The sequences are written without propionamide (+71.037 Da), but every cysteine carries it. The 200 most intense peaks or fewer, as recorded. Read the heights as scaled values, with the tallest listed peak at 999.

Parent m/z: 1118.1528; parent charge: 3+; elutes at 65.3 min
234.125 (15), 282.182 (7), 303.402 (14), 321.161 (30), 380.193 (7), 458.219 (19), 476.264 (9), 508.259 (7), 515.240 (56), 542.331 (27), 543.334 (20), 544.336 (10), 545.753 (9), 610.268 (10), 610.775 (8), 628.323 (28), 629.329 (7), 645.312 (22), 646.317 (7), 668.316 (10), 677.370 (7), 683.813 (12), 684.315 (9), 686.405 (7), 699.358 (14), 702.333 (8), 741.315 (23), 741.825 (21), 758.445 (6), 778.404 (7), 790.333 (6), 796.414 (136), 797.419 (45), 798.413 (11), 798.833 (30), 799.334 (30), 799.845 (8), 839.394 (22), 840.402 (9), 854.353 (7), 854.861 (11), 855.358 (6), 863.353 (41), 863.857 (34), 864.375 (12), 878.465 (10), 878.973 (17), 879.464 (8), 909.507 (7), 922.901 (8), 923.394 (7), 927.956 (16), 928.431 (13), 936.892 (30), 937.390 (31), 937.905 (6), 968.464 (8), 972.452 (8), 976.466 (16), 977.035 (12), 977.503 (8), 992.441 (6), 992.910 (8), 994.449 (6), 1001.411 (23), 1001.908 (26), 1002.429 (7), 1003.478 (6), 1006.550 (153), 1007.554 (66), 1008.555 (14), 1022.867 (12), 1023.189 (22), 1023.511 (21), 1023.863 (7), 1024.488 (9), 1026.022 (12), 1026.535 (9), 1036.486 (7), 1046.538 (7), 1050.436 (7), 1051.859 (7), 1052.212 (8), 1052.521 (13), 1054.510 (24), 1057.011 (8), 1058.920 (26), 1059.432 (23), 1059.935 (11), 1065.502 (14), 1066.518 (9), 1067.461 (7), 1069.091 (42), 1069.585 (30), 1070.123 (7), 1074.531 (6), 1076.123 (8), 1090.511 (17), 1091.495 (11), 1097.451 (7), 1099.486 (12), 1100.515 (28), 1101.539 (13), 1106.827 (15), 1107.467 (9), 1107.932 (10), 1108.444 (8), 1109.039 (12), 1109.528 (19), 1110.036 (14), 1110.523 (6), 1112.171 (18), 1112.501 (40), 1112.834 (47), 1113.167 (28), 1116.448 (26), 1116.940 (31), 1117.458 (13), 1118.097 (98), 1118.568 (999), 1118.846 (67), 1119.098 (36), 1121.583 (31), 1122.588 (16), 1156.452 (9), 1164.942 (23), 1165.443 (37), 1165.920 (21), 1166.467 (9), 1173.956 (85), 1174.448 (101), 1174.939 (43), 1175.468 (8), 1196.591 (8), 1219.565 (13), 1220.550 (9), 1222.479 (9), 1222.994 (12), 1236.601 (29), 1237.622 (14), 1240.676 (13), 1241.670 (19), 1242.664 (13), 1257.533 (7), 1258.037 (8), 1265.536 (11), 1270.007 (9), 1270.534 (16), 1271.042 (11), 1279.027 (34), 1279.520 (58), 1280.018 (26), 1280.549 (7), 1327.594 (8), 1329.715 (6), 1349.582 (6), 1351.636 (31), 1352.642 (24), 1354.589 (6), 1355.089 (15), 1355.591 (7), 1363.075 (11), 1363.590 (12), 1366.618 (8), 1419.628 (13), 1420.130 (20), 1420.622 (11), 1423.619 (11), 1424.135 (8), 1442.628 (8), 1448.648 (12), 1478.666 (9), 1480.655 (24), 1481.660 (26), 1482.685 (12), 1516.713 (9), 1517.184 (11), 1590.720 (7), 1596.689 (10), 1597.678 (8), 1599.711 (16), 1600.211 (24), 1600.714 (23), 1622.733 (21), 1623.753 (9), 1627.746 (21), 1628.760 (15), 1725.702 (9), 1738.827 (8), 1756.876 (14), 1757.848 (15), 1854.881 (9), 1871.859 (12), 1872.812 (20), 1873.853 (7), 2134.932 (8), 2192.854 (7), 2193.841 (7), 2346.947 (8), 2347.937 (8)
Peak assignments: 321.161 (y2 +CK), 458.219 (y3 +H), 515.240 (y4 +G), 628.323 (y5 +I), 699.358 (y6 +A), 796.414 (y7 +P), 909.507 (y8 +L), 1006.550 (y9 +P), 1121.583 (y10 +D), 1236.601 (y11 +D), 1351.636 (y12 +D), 1480.655 (y13 +E), 1627.746 (y14 +F), 1067.461 (y18^2), 1257.533 (y21^2 +HNE), 1354.589 (y23^2 +GH), 1599.711 (y27^2), 380.193 (b4), 508.259 (b5 +Q), 645.312 (b6 +H), 702.333 (b7 +G), 839.394 (b8 +H), 976.466 (b9 +H), 1090.511 (b10 +N), 545.753 (b10^2), 610.268 (b11^2 +E), 1366.618 (b12 +F), 683.813 (b12^2), 1481.660 (b13 +D), 741.315 (b13^2), 1596.689 (b14 +D), 798.833 (b14^2), 1725.702 (b15 +E), 863.353 (b15^2), 936.892 (b16^2 +F), 1001.411 (b17^2 +E), 1058.920 (b18^2 +D), 1116.448 (b19^2 +D), 1173.956 (b20^2 +D), 1222.479 (b21^2 +P), 1279.027 (b22^2 +L), 1363.075 (b24^2 +PA), 1419.628 (b25^2 +I), 1219.565 (y11-NH3), 234.125 (b3-H2O), 1349.582 (b12-NH3), 790.333 (b14-NH3^2), 854.353 (b15-H2O^2), 992.910 (b17-NH3^2), 1107.932 (b19-NH3^2), 1164.942 (b20-H2O^2), 1165.443 (b20-NH3^2), 1270.007 (b22-H2O^2), 1112.171 (precursor-H2O^3), 282.182 (int(LPA)), 476.264 (int(PAIGH)), 610.775 (b11^2 iso1), 629.329 (y5 iso1), 646.317 (b6 iso1), 684.315 (b12^2 iso1), 797.419 (y7 iso1), 799.334 (b14^2 iso1), 840.402 (b8 iso1), 854.861 (b15-H2O^2 iso1), 855.358 (b15-H2O^2 iso2), 863.857 (b15^2 iso1), 937.390 (b16^2 iso1), 1001.908 (b17^2 iso1), 1007.554 (y9 iso1), 1008.555 (y9 iso2), 1112.501 (precursor-H2O^3 iso1), 1112.834 (precursor-H2O^3 iso2), 1113.167 (precursor-H2O^3 iso3), 1116.940 (b19^2 iso1), 1122.588 (y10 iso1), 1174.448 (b20^2 iso1), 1174.939 (b20^2 iso2), 1258.037 (y21^2 iso1), 1279.520 (b22^2 iso1), 1280.018 (b22^2 iso2), 1352.642 (y12 iso1), 1355.089 (y23^2 iso1), 1355.591 (y23^2 iso2), 1420.130 (b25^2 iso1), 1420.622 (b25^2 iso2), 1600.211 (y27^2 iso1), 1600.714 (y27^2 iso2), 1628.760 (y14 iso1)
Proposed sequence: GPPQQHGHHNEFDDEFEDDDPLPAIGHCK
How sure: 99%
Elemental formula: C144H202N42O50S | Precursor error: +2.7 ppm | Backbone bonds with an ion: 25 of 28 | Source protein: Formin-binding protein 1-like (FNBP1L, Q5T0N5) | Position in protein: 516-544 | Observed mass: 3351.437 Da

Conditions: Derived from Homo sapiens. The sample: material: anti-Flag immunoprecipitate from whole-cell lysate; extract: Flag affinity pull-down, SDS-PAGE gel bands. Digestion of the proteins employed trypsin. The measurements used Q Exactive HF as the mass spectrometer and HCD for fragmentation.